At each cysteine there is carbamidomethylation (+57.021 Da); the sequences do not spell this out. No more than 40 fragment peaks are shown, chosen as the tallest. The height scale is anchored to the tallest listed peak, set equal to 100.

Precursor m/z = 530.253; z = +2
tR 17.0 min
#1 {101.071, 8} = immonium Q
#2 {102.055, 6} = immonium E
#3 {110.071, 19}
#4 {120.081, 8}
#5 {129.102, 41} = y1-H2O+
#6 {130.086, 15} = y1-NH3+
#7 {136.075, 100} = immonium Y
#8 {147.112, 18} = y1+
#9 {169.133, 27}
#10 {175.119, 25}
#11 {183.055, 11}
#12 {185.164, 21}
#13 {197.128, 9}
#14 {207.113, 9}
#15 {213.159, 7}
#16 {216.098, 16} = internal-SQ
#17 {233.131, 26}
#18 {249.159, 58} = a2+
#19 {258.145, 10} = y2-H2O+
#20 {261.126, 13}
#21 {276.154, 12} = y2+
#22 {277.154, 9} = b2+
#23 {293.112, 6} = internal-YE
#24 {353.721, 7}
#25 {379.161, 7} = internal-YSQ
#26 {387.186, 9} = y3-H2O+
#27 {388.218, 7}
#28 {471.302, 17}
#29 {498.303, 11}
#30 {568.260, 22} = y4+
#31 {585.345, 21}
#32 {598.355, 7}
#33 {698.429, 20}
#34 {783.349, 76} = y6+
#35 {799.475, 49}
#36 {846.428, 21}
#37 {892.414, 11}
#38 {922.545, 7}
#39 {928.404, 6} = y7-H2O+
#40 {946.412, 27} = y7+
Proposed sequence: LYSQYEEK
Assignment confidence: 99%
Alternative assignments: n/a
Modifications: none | Chemical formula: C48H70N10O17 | Calculated monoisotopic mass: 1058.4920 Da | Organism: Homo sapiens | Neutral mass: 1058.491 Da | Residues whose order the peaks leave open: S3-Q4, Y5-E6

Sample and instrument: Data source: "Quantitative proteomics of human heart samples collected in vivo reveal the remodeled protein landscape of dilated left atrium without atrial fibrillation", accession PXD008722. organism=Homo sapiens. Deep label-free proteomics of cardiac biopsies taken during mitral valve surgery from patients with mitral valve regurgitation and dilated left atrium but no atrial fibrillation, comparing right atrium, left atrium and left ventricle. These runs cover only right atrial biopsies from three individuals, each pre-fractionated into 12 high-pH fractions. Conditions of this sample: material: right atrium biopsy; clinical group: mitral valve regurgitation; fraction: 3. The peptides result from digestion with trypsin. The spectra come from Q Exactive, and fragmentation was by HCD.